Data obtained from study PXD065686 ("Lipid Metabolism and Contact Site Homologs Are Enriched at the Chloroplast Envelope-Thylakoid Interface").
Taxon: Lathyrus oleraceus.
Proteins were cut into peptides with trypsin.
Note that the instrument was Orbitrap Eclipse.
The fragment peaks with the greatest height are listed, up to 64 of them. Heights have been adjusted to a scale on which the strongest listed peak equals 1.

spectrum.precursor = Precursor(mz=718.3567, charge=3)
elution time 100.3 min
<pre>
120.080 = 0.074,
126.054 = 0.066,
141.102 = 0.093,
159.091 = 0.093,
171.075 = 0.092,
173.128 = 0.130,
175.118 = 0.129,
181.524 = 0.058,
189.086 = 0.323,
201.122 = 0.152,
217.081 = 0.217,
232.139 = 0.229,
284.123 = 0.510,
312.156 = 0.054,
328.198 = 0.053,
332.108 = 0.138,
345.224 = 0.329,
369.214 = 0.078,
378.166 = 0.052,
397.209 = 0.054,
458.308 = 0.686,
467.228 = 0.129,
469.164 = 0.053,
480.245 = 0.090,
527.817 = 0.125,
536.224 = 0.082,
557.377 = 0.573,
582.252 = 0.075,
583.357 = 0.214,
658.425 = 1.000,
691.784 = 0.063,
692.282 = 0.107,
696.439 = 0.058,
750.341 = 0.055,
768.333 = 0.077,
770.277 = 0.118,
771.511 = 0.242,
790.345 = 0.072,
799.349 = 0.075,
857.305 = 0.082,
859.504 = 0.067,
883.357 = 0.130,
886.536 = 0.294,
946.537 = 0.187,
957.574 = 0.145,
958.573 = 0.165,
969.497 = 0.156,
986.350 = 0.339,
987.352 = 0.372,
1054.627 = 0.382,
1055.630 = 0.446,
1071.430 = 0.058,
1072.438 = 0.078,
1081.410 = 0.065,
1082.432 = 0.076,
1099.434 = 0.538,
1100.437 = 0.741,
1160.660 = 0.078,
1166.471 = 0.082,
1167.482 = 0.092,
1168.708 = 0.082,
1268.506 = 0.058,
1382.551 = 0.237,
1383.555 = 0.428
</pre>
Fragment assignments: 175.12 = y(1) +R | 232.14 = y(2) +G | 345.22 = y(3) +L | 458.31 = y(4) +L | 557.38 = y(5) +V | 658.43 = y(6) +T | 771.51 = y(7) +I | 886.54 = y(8) +D | 957.57 = y(9) +A | 1054.63 = y(10) +P | 527.82 = y(10)++ | 217.08 = b(2) +SE | 332.11 = b(3) +D | 857.31 = b(7) | 986.35 = b(8) +E | 1099.43 = b(9) +L | 1382.55 = b(12) +PAD | 691.78 = b(12)++ | 328.20 = y(3)-NH3 | 189.09 = a(2) | 173.13 = internal-TV-CO | 201.12 = internal-TV | 284.12 = internal-PAD | 397.21 = internal-LPAD | 467.23 = internal-SHEL | 469.16 = internal-DSHE | 159.09 = imm. W | 692.28 = b(12)++ 13C | 958.57 = y(9) 13C | 987.35 = b(8) 13C | 1055.63 = y(10) 13C
Candidates, best first:
1. SEDWDSHELPADITVLLGR [99%]
Molecular formula: C94H145N25O33 | Error: +2.1 ppm | Intensity explained: 68% | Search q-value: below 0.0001 | Measured neutral mass: 2152.048 Da